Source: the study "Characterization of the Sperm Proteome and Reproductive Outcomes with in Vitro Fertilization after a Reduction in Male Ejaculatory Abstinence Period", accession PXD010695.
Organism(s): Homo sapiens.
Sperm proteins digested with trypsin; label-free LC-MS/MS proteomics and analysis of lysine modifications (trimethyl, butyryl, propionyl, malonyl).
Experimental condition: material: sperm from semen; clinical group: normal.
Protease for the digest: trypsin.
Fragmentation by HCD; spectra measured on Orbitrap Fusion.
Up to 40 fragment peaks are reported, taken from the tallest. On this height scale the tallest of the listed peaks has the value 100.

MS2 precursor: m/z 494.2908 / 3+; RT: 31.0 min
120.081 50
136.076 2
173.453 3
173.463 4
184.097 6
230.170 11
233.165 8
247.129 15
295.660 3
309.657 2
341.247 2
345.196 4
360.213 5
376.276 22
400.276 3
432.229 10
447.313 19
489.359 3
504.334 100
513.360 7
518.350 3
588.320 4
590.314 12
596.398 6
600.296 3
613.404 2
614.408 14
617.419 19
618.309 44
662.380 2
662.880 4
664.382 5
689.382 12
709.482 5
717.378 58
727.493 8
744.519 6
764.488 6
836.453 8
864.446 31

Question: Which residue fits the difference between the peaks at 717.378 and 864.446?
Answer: The match is phenylalanine (F): gap 147.068, residue mass 147.068.

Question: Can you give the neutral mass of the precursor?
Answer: 1479.851 Da, calculated as (m/z − 1.00728) × 3.

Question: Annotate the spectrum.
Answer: y1+ at 376.276, y2+ at 447.313, y3+ at 504.334, y4+ at 617.419, y5+ at 764.488, b1+ at 345.196, b2+ at 432.229, b3+ at 618.309, b4+ at 717.378, b5+ at 864.446, b3-H2O+ at 600.296, a3+ at 590.314, a4+ at 689.382, a5+ at 836.453, imm. F at 120.081, tag ion at 230.170

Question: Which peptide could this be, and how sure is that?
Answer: [TMT6plex]-DSWVFIGAK[TMT6plex]
How sure: 0.99

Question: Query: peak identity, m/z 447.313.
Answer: m/z 447.313 is assigned as y2+, that is, the last 2 residues (AK), charge 1+.

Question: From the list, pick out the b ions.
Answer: b1, b2, b3, b4 and b5.

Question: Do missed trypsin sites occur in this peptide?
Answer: No, none.